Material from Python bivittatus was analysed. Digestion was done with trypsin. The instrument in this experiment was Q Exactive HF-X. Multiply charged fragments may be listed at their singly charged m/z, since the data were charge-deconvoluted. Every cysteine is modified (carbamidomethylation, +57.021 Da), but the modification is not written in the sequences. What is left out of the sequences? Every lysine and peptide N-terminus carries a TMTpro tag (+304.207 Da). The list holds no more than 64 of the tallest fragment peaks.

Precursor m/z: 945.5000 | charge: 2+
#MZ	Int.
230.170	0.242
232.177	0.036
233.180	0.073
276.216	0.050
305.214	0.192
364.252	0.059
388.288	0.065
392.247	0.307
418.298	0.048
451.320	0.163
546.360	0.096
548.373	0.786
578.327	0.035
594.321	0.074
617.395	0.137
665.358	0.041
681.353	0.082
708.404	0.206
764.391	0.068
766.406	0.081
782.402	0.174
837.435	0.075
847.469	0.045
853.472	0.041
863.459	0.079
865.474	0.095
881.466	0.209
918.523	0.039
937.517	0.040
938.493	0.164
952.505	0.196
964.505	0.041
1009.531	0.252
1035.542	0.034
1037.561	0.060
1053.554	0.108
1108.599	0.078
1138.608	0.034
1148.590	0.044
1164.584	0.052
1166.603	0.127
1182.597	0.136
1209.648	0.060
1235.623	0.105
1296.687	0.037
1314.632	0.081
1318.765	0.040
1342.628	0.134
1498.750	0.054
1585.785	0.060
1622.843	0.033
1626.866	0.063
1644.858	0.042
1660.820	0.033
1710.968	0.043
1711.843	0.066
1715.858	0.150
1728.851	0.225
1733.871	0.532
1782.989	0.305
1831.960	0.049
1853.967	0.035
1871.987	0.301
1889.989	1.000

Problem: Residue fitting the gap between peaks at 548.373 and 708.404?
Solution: Delta = 160.031; match: cysteine (C) with carbamidomethylation (residue mass 160.031).

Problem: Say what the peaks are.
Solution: 1889.99 [precursor] | 548.37 [y2] | 392.25 [b1] | 1009.53 [y6] | 881.47 [b5] | 708.40 [y3] | 952.51 [b6] | 305.21 [whole tag] | 782.40 [b4] | 938.49 [y5] | 451.32 [y1] | 1182.60 [b8] | 1342.63 [b9] | 1053.55 [b7] | 681.35 [b3] | 1314.63 [a9] | 863.46 [b5-H2O] | 1108.60 [y7] | 594.32 [b2] | 764.39 [b4-H2O] | 1209.65 [y8] | 364.25 [a1] | 1498.75 [y10] | 1164.58 [b8-H2O] | 853.47 [a5] | 1296.69 [y9] | 1035.54 [b7-H2O]

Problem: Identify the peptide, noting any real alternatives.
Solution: SW[+15.9949]STVATECPK [very likely]

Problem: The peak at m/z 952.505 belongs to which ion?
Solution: The ion observed at m/z 952.505 is b6. It represents the first 6 residues (SWSTVA), charge 1+.